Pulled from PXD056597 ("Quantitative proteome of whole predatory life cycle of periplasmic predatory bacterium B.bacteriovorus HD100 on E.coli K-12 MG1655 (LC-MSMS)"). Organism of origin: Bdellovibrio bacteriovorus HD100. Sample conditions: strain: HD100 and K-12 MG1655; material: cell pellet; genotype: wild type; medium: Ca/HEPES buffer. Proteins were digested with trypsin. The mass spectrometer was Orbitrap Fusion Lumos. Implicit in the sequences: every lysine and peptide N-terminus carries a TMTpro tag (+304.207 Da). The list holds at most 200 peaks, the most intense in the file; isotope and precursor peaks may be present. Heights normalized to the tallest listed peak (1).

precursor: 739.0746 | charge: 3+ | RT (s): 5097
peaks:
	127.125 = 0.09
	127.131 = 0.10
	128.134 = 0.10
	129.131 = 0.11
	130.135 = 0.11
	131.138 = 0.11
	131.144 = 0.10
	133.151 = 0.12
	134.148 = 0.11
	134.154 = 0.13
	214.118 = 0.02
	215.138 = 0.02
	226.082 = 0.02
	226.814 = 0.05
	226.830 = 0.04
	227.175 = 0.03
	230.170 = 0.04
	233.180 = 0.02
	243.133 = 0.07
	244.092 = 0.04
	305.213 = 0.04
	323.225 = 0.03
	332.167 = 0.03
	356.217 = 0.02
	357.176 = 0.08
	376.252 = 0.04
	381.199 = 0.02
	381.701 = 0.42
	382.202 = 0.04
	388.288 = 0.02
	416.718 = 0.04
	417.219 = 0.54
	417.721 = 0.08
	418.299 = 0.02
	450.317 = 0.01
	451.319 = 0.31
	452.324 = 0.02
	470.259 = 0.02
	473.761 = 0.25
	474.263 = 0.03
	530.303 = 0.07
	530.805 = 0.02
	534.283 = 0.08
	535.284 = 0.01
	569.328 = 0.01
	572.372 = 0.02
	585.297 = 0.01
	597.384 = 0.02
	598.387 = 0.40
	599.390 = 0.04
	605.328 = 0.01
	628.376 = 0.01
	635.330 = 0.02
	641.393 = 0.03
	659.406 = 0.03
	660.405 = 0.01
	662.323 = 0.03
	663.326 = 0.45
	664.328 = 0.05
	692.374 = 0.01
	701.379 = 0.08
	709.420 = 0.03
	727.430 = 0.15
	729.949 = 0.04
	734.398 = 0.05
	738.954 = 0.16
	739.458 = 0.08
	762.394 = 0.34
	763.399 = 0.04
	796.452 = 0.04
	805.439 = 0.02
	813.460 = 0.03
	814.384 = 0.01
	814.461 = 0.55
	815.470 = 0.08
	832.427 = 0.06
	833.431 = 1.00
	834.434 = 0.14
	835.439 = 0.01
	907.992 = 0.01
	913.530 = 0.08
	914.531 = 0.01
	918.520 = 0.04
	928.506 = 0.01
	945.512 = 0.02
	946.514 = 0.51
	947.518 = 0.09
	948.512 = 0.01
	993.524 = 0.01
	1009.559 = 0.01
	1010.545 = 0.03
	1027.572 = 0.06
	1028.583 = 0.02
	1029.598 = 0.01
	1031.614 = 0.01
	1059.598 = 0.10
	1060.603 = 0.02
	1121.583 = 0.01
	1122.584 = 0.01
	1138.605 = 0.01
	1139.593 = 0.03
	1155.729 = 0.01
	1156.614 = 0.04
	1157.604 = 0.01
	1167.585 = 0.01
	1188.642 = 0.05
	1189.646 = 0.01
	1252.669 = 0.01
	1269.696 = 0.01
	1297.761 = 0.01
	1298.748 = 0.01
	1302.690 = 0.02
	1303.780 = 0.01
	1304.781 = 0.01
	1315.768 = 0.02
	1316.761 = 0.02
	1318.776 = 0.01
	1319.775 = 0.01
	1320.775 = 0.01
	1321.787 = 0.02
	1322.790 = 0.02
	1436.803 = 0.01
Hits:
  GGDEVALLENVSEFK (confidence 0.99)
Modifications: only the fixed ones
Theoretical neutral mass: 2214.2029 Da
Precursor mass error: -0.4 ppm
Share of listed intensity explained: 70%
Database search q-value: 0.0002
Source protein: Type II secretion system protein J (Bd1588, Q6MMN8)
Protein positions: 195-209
Measured neutral mass: 2214.202 Da
Interpreted peaks: {"127.125": "tag reporter", "127.131": "tag reporter", "128.134": "tag reporter", "129.131": "tag reporter", "130.135": "tag reporter", "131.138": "tag reporter", "131.144": "tag reporter", "133.151": "tag reporter", "134.148": "tag reporter", "134.154": "tag reporter", "214.118": "NV internal", "215.138": "LE-CO internal", "226.082": "EN-H2O internal", "227.175": "LL internal", "243.133": "LE internal", "244.092": "EN internal", "305.213": "whole tag", "356.217": "LLE internal", "357.176": "LEN internal", "451.319": "y1", "452.324": "y1 iso1", "470.259": "LLEN internal", "534.283": "b3", "535.284": "b3 iso1", "598.387": "y2", "599.390": "y2 iso1", "635.330": "a4", "663.326": "b4", "664.328": "b4 iso1", "709.420": "y3-H2O", "727.430": "y3", "734.398": "a5", "762.394": "b5", "763.399": "b5 iso1", "796.452": "y4-H2O", "805.439": "a6", "814.461": "y4", "815.470": "y4 iso1", "833.431": "b6", "834.434": "b6 iso1", "835.439": "b6 iso2", "913.530": "y5", "914.531": "y5 iso1", "918.520": "a7", "928.506": "b7-H2O", "946.514": "b7", "947.518": "b7 iso1", "1009.559": "y6-H2O", "1010.545": "y6-NH3", "1027.572": "y6", "1028.583": "y6 iso1", "1059.598": "b8", "1060.603": "b8 iso1", "1138.605": "y7-H2O", "1139.593": "y7-NH3", "1156.614": "y7", "1188.642": "b9", "1189.646": "b9 iso1", "1252.669": "y8-NH3", "1269.696": "y8", "1302.690": "b10", "1436.803": "y10-NH3"}